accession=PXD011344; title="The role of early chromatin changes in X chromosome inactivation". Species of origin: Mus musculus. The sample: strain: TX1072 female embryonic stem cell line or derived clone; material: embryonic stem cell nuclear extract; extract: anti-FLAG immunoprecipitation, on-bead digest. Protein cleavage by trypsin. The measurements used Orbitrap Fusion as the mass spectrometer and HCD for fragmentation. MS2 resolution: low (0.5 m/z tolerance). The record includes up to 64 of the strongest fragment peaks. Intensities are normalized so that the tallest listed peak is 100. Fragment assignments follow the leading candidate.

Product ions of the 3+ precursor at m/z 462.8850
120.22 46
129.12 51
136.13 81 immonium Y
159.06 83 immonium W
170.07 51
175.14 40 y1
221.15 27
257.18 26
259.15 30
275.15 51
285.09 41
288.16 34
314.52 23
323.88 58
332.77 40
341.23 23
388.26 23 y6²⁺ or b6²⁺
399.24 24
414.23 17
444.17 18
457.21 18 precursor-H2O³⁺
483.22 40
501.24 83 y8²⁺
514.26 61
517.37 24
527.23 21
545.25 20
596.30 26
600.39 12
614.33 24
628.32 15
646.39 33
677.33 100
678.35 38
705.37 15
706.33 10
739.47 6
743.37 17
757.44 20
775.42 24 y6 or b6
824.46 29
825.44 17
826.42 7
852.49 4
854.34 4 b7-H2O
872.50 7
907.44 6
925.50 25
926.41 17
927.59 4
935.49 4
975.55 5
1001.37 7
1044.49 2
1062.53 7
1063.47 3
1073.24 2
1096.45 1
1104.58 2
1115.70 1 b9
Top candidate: QEEQPYPWGPR
How sure: about even
Observed mass: 1385.633 Da